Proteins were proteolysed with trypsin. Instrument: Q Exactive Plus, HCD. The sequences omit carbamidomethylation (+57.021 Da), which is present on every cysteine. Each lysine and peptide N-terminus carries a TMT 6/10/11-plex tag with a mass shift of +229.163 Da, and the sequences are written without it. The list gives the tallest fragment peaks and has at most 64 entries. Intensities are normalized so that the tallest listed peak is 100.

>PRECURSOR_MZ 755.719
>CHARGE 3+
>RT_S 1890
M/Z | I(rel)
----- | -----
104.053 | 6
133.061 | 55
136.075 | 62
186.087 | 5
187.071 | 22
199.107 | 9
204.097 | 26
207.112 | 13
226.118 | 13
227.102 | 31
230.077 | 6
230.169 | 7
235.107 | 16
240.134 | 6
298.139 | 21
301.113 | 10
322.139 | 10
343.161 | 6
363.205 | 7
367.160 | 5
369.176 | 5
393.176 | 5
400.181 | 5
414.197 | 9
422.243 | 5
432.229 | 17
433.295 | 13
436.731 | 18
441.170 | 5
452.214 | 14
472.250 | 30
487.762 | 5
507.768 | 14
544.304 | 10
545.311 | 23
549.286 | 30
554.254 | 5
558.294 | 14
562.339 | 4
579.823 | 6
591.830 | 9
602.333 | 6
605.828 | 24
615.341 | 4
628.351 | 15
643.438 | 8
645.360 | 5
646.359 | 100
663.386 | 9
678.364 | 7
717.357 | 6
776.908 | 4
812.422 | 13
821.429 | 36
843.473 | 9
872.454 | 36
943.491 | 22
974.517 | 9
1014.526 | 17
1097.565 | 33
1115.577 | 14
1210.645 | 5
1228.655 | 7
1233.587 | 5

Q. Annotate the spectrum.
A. y1 = 133.061, y2 = 204.097, y3 = 367.160, b2 = 432.229, b3 = 545.311, b4 = 646.359, b6 = 872.454, b7 = 943.491, b8 = 1014.526, b9 = 1115.577, b10 = 1228.655, y2-H2O = 186.087, y2-NH3 = 187.071, b4-H2O = 628.351, b9-H2O = 1097.565, b10-H2O = 1210.645, int(TP) = 199.107, int(AY-CO) = 207.112, int(PE) = 227.102, int(DN) = 230.077, int(AY) = 235.107, int(PEA) = 298.139, int(DNA) = 301.113, int(SAY) = 322.139, int(LDN) = 343.161, int(PEAA) = 369.176, int(SAYA) = 393.176, int(DNAV) = 400.181, int(LDNA) = 414.197, Imm-Y = 136.075, intact tag = 230.169

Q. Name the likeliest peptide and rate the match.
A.
1. SDITPEAATILDNAVSAYAN	secure

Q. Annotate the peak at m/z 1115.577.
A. The peak at m/z 1115.577 belongs to b9, i.e. the first 9 residues (SDITPEAAT), charge 1+.